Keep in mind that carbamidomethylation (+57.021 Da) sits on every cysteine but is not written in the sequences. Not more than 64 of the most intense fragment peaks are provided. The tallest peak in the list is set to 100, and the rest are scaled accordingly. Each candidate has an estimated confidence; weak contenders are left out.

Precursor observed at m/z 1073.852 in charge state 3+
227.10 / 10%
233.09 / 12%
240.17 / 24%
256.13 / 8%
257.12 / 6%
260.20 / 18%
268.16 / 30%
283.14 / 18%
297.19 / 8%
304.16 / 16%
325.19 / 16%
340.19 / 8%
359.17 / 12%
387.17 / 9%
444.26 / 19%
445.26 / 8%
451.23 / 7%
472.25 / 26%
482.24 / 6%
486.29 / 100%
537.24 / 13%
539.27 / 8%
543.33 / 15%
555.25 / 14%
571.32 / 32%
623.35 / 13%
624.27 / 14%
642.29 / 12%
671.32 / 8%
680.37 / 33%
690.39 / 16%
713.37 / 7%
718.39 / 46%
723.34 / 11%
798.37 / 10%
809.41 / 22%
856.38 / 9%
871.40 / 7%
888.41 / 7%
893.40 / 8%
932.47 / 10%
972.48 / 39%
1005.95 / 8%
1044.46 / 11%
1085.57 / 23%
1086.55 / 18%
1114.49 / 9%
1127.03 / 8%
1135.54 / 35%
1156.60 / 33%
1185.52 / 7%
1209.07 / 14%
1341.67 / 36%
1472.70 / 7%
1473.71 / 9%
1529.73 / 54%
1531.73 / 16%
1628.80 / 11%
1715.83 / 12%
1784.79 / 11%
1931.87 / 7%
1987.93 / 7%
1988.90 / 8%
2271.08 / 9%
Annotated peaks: y2 (260.20) | y4 (486.29) | y5 (623.35) | y6 (680.37) | y7 (809.41) | y8 (972.48) | y9 (1085.57) | y10 (1156.60) | y12 (1341.67) | y13 (1472.70) | y14 (1529.73) | y15 (1628.80) | y16 (1715.83) | y19 (1987.93) | y22^2 (1135.54) | y23^2 (1209.07) | b2 (233.09) | b4 (387.17) | y22-NH3^2 (1127.03) | b5-H2O (482.24) | b6-H2O (539.27) | b9-H2O (932.47) | a4 (359.17) | int PE (227.10) | int TPG (256.13) | int GQA (257.12) | int PGI (268.16) | int PGQ (283.14) | int GFV (304.16) | int PGIG (325.19) | int GFVF (451.23) | int PGIGF (472.25) | int PGIGFV (571.32) | y13+i (1473.71)
Putative peptide: MTPGIGFVFPGQGSQSVGMGQALYEGHPELK
Chance of being right: 99%
Lower-ranked matches: none found
PTMs: none; Elemental formula: C144H219N37O43S2; Calculated mass: 3218.5529 Da; Backbone bonds with an ion: 18 of 30; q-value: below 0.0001; Taxon: Nitrospira moscoviensis; Observed mass: 3218.534 Da; Order not fixed by the main ion series: M1-T2, P3-G4, I5-V8, P10-Q12, G13-Q15, G20-Q21, P28-E29, L30-K31

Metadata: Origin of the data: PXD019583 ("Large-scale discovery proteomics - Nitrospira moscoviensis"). Sample organism: Nitrospira moscoviensis. The sample: run type: fraction series; strain: M-1; genome: NZ_CP011801.1; material: cells; medium: NOB mineral salts medium with nitrite; setting: membrane bioreactor, steady state; extract: soluble protein fraction, high pH reversed-phase fractionated; fraction: high pH fraction 6. The enzyme used for digestion was trypsin. For these measurements the instrument was Q Exactive.